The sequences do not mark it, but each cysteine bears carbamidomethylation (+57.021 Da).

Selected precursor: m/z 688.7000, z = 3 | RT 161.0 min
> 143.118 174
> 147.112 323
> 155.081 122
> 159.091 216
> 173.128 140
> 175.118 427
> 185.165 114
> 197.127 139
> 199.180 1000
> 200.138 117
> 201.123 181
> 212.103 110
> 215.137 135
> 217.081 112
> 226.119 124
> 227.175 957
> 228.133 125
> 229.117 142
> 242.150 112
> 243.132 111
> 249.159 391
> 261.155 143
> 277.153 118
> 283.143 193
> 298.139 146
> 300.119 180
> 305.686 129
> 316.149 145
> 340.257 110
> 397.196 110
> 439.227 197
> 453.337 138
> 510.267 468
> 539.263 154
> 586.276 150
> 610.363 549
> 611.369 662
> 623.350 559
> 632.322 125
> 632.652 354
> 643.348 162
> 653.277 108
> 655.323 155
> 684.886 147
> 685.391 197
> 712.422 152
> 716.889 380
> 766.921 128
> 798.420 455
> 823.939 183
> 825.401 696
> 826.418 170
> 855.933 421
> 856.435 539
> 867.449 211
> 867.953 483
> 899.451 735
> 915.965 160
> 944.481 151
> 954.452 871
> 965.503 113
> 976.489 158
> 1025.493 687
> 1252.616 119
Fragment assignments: {"175.12": "y1", "199.18": "a2", "227.18": "b2", "298.14": "int. SDL-H2O", "316.15": "int. SDL", "340.26": "b3", "439.23": "y3", "453.34": "b4", "510.27": "y4", "623.35": "y5", "712.42": "b7", "825.40": "y7", "954.45": "y8", "1025.49": "y9"}
Possible peptides: {"ILILSGDVN[Deamidated]LAESDLAYTR": 0.90, "ILILSGDVNLAESDLAYTR at M+1": 0.10}
A deamidated peptide is hard to tell from a heavier isotope of the unmodified one.
Modified residues: deamidation on N9
Theoretical neutral mass: 2063.0787 Da
Mass error: -0.2 ppm
Cleavages seen: 11 of 18
Source protein: Spermine synthase (SMS, P52788)
Organism: Homo sapiens
Stretches of unproven order: S5-D7, V8-L10, S13-D14, Y17-T18

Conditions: In terms of species, the sample is from Homo sapiens. Experimental condition: material: cultured cells; medium: RPMI 1640 with 10% fetal calf serum. Fragmentation was carried out by HCD.